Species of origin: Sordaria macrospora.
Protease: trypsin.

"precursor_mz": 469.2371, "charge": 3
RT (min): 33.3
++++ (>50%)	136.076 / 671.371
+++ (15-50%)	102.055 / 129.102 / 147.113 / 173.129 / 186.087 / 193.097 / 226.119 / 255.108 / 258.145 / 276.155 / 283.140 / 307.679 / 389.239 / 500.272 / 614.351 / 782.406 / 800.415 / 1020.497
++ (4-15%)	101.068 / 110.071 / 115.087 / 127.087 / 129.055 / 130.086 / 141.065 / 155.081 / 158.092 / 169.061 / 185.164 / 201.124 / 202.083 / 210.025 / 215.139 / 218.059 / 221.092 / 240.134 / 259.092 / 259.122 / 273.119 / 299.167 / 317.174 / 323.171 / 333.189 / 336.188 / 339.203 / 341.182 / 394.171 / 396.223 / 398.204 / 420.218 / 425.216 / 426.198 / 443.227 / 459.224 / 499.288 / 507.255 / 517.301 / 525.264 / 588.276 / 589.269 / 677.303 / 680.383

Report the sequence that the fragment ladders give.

The precursor appears at m/z 469.2371 with charge 3+; its neutral mass is 1404.689 Da.

y series, read from the C-terminus, beginning at water plus a proton (19.018):
y1 147.113: +128.095 = K
y2 276.155: +129.042 = E
y3 389.239: +113.084 = L/I
y4 517.301: +128.062 = Q
y5 614.351: +97.050 = P
y6 671.371: +57.020 = G
y7 800.415: +129.044 = E
y9 1020.497: +220.082 = tentatively G + Y, order unknown
Last y ion to MH+: 385.20 = a stretch that the mass alone does not identify

b ladder as read from the N-terminus, with a proton (1.007) as the base:
b2 186.087: +185.080 = tentatively A + N, or G + Q, order unknown
b3 273.119: +87.032 = S
b5 443.227: +170.108 = tentatively A + V, or G + L/I, order unknown

The complement of y 1020.497 lies 113.09 from b 273.119: L/I
The complement of y 1020.497 lies 57.02 from b 443.227: G
The complement of y 800.415 lies 163.06 from b 443.227: Y

What the steps support is <gap 185.080>SLGYEGPQLEK; they leave the rest open. Read L as L or I.

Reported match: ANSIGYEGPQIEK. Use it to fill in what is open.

185.080 = AN (calculated 185.080)
The peptide's calculated mass is 1404.689 Da.

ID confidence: confident
Identified fragments:
147.113  y1
276.155  y2
389.239  y3
517.301  y4
614.351  y5
307.679  y5(2+)
671.371  y6
336.188  y6(2+)
800.415  y7
1020.497  y9
186.087  b2
273.119  b3
443.227  b5
129.102  y1-H2O
130.086  y1-NH3
258.145  y2-H2O
499.288  y4-H2O
500.272  y4-NH3
299.167  y5-NH3(2+)
782.406  y7-H2O
169.061  b2-NH3
255.108  b3-H2O
425.216  b5-H2O
426.198  b5-NH3
588.276  b6-H2O
158.092  a2
127.087  int GP-CO
155.081  int GP
173.129  int SI-CO
193.097  int GY-CO
201.124  int SI
202.083  int NS
221.092  int GY
226.119  int PQ
283.140  int GPQ
339.203  int PQI
396.223  int GPQI
102.055  imm. E
136.076  imm. Y